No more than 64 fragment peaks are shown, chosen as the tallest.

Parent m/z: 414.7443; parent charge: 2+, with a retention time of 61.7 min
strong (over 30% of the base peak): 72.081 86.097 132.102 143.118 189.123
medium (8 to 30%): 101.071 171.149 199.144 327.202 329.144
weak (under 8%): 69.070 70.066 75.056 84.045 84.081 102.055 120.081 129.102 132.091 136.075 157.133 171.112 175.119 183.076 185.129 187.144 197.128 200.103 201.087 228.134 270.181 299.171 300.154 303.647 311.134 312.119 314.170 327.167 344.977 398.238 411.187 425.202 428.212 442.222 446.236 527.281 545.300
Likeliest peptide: VVQAEIGI 99%
PTMs: none
Formula: C37H65N9O12
Monoisotopic mass: 827.4753 Da
Backbone bonds with an ion: 6 of 7
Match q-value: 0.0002
Protein's organism: Streptococcus mutans
Neutral mass: 827.474 Da
Residues whose order the peaks leave open: none
Annotation:
72.081 → immonium V
84.045 → immonium E-H2O
86.097 → immonium L/I
101.071 → immonium Q
102.055 → immonium E
132.102 → y1
171.112 → y2-H2O
171.149 → a2
183.076 → internal AE-H2O
189.123 → y2
199.144 → b2
200.103 → internal QA
201.087 → internal AE
228.134 → internal VQ
299.171 → internal VQA
300.154 → internal EIG
311.134 → internal QAE-H2O
314.170 → internal AEI
327.202 → b3
329.144 → internal QAE
398.238 → b4
428.212 → internal VQAE
527.281 → b5

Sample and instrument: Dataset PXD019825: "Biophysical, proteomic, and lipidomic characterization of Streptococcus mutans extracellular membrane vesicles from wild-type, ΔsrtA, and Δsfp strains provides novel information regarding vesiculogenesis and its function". Taxonomy: Streptococcus mutans serotype C. The digestion used trypsin. Measurements were performed with Q Exactive HF as the instrument.